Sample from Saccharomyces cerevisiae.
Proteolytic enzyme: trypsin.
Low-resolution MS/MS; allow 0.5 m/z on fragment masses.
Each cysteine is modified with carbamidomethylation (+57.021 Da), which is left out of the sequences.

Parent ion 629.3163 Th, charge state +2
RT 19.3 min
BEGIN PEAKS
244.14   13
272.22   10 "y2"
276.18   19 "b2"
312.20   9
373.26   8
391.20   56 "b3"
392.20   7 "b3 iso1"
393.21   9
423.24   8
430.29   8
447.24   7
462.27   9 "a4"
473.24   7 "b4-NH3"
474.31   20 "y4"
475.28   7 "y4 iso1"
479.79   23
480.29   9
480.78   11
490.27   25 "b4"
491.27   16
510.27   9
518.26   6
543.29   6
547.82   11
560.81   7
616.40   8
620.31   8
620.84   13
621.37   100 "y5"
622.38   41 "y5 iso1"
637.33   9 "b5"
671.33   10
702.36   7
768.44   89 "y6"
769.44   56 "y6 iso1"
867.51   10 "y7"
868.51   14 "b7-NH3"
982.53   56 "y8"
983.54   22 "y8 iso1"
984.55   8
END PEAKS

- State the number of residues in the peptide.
  Number of residues: 10.

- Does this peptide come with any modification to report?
  No.

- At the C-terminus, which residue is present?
  R, that is, arginine.

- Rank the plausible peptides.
  FQDVFFTTPR
P(correct): 99%

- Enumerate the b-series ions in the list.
  b2, b3, b4 and b5.